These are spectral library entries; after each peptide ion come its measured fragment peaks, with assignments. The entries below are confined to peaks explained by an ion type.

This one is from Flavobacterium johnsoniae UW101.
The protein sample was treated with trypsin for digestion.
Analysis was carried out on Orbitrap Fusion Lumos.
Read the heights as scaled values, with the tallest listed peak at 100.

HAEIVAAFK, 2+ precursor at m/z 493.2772
110.0709	100	imm H
120.0805	41	imm F
129.1020	43	y1-H2O
130.0860	29	y1-NH3
147.1127	49	y1
181.1082	27	a2
209.1032	54	b2
294.1820	42	y2
320.1360	19	b3-H2O
338.1467	24	b3
365.2198	21	y3
413.2420	18	int. AEIV
451.2290	20	b4
484.2778	14	precursor-H2O 2+
535.3237	12	y5
550.2997	16	b5
621.3364	32	b6
692.3730	43	b7
777.4540	23	y7
848.4878	34	y8
Certainty: 0.99

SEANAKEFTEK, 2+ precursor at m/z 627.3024
129.1017	47	y1-H2O
130.0857	27	y1-NH3
147.1124	34	y1
189.0865	68	a2
217.0816	100	b2
276.1552	16	y2
288.1191	19	b3
473.1959	16	b5
519.2689	30	y9 2+
653.3139	21	y5
781.4079	34	y6
852.4445	35	y7
966.4896	38	y8
1037.5269	50	y9
Certainty: 0.99

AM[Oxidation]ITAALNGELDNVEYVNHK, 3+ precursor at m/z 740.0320
173.0919	12	int. TA
215.1391	15	int. IT
219.0797	100	b2
244.1295	32	int. TAA
252.1087	12	int. NH
256.1661	17	int. AAL
268.1664	14	b3-CH4SO
284.1721	18	y2
332.1644	14	b3
357.2133	22	int. ITAA
398.2153	33	y3
497.2841	20	y4
660.3488	29	y5
771.3798	14	y6-H2O
789.3888	67	y6
888.4588	19	y7
1002.5001	36	y8
1100.5044	21	y9-NH3
1117.5280	59	y9
1230.6108	39	y10
1416.6763	35	y12
1513.6901	15	y13-NH3
1530.7179	26	y13
1531.7212	28	y13 isotope
Certainty: 0.99